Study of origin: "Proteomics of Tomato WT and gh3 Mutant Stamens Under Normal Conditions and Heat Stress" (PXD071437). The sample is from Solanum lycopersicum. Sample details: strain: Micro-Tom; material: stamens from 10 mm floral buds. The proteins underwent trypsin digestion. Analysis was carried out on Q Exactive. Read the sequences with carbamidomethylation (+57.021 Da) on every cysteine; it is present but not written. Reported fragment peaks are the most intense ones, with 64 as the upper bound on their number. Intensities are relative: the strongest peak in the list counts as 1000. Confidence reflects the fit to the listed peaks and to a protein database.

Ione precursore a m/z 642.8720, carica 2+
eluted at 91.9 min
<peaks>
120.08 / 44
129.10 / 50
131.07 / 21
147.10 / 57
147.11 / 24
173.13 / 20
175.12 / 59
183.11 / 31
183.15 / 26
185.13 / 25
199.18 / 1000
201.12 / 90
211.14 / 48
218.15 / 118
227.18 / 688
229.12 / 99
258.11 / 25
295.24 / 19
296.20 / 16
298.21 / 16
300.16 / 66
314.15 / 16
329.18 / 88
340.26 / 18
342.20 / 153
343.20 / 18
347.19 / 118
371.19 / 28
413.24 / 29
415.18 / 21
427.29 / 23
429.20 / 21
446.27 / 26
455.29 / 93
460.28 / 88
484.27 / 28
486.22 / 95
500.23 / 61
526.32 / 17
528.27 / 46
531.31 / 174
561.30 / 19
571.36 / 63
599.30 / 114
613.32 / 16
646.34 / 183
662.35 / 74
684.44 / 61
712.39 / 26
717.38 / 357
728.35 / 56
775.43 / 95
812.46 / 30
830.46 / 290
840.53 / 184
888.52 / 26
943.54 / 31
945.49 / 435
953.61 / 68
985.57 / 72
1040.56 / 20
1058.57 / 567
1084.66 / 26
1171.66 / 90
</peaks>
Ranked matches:
1) ILLDIADALEAK, 0.99
Modified residues: none | Intensity explained: 76% | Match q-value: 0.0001 | From protein: Delta-1-pyrroline-5-carboxylate synthase (LOC101244293, A0A3Q7GTM3) | Protein's organism: Solanum lycopersicum | Observed mass: 1283.729 Da | Order not shown by the fragments: none
Assignments: 199.18 -> a2 | 227.18 -> b2 | 1058.57 -> y10 | 945.49 -> y9 | 717.38 -> y7 | 830.46 -> y8 | 646.34 -> y6 | 531.31 -> y5 | 342.20 -> internal LLD | 347.19 -> y3 | 218.15 -> y2 | 229.12 -> internal LD | 455.29 -> b4 | 1171.66 -> y11 | 201.12 -> y2-NH3 | 329.18 -> y3-H2O | 460.28 -> y4 | 300.16 -> internal DIA | 129.10 -> y1-H2O | 812.46 -> y8-H2O | 413.24 -> internal LDIA | 371.19 -> internal IADA | 185.13 -> internal IA | 258.11 -> internal ADA | 147.11 -> y1 | 427.29 -> a4 | 415.18 -> internal DIAD | 429.20 -> internal DALE | 1040.56 -> y10-H2O | 340.26 -> b3
Probably mixed in: KGLLTDTTLPLLTDSALR [z=3] - 175.12 -> y1 | 446.27 -> y4 | 662.35 -> y6 | 775.43 -> y7 | 888.52 -> y8 | 943.54 -> b9 | 985.57 -> y9